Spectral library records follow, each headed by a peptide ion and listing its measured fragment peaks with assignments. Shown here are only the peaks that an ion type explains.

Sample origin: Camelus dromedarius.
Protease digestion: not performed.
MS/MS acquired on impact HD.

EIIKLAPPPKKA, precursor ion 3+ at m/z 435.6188
m/z 270.683; h 5; assignment y5^2 / m/z 313.223; h 15; assignment int. KLA / m/z 319.209; h 21; assignment y6^2 / m/z 338.213; h 5; assignment b3-H2O / m/z 346.246; h 9; assignment y3 / m/z 354.254; h 5; assignment int. PKK / m/z 356.228; h 5; assignment b3 / m/z 374.241; h 3; assignment b7-H2O^2 / m/z 410.281; h 5; assignment int. KLAP / m/z 426.310; h 10; assignment int. IKLA
m/z 443.299; h 51; assignment y4 / m/z 451.304; h 19; assignment int. PPKK / m/z 466.312; h 9; assignment b4-H2O / m/z 540.354; h 100; assignment y5 / m/z 579.397; h 41; assignment b5-H2O / m/z 637.410; h 40; assignment y6 / m/z 650.432; h 28; assignment b6-H2O / m/z 668.441; h 35; assignment b6 / m/z 708.450; h 6; assignment y7
Confidence in the match: 99%